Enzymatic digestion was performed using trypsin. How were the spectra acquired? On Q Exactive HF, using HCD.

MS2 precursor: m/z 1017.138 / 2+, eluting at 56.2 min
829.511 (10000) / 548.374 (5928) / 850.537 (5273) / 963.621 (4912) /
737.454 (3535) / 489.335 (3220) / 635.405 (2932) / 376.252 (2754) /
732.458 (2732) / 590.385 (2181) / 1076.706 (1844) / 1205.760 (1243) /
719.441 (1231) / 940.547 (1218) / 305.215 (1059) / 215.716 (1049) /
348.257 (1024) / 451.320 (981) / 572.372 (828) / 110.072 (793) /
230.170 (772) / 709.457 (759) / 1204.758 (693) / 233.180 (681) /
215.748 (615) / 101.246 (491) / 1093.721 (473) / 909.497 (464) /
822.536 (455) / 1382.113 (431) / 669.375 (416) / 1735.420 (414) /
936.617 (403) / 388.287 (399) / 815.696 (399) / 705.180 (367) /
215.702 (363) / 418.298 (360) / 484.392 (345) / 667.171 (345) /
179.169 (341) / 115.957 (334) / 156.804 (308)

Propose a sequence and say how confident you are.
[TMTpro]-ALTFLLLQPPSPK[TMTpro] (0.99)

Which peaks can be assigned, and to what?
mz,ion
305.215,cleaved tag
348.257,a1
376.252,b1
451.320,y1
489.335,b2
548.374,y2
572.372,b3-18
590.385,b3
635.405,y3
709.457,a4
719.441,b4-18
732.458,y4
737.454,b4
822.536,a5
829.511,y5
850.537,b5
940.547,y6-17
963.621,b6
1076.706,b7
1204.758,b8

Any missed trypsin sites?
No missed cleavages.

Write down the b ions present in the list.
b1, b2, b3, b4, b5, b6, b7 and b8.